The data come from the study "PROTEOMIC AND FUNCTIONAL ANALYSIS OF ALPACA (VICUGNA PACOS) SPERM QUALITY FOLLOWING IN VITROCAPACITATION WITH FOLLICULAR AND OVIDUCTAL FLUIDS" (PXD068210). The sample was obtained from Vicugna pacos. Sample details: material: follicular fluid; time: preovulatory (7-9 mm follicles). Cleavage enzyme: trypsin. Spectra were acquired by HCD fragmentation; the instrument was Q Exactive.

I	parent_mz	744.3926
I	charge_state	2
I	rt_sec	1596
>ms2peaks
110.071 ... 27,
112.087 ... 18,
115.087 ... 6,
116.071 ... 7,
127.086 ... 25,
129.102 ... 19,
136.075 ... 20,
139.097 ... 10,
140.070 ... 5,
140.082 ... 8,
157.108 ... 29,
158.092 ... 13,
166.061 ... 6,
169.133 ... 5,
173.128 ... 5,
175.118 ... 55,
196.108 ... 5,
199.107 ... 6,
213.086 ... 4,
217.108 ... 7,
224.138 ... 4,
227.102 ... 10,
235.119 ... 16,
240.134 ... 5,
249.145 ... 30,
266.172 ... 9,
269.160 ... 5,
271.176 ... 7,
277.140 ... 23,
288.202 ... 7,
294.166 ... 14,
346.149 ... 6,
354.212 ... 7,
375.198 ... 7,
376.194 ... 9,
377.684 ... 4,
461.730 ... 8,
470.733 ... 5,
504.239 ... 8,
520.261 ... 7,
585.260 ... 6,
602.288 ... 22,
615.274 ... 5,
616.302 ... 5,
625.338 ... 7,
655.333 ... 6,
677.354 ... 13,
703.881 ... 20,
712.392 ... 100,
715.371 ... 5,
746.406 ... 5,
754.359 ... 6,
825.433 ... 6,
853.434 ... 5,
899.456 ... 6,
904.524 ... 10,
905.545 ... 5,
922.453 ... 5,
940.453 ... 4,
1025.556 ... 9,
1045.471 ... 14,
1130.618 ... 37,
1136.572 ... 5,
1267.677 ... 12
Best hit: RHPEYAVSLM(ox)LR (confidence 99%)
Modified residues: oxidation on M10 | Cleavages seen: 7 of 11 | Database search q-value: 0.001 | Protein match: Albumin (ALB, A0A6I9IHM8) | Protein positions: 360-371 | Organism: Vicugna pacos | Order not shown by the fragments: R1-H2, P3-E4, Y5-A6, L9-M10
Fragment ions: y1 = 175.118, y2 = 288.202, b2 = 294.166, b4 = 520.261, b6 = 754.359, b6^2+ = 377.684, b7 = 853.434, b8 = 940.453, b8^2+ = 470.733, y1-H2O = 157.108, y1-NH3 = 158.092, y2-NH3 = 271.176, y8-CH4SO = 904.524, y10-CH4SO = 1130.618, y11-CH4SO = 1267.677, b2-NH3 = 277.140, b8-H2O = 922.453, b8-H2O^2+ = 461.730, a2 = 266.172, a7 = 825.433, prec-CH4SO^2+ = 712.392, Imm-H = 110.071, Imm-R-NH3 = 112.087, Imm-Y = 136.075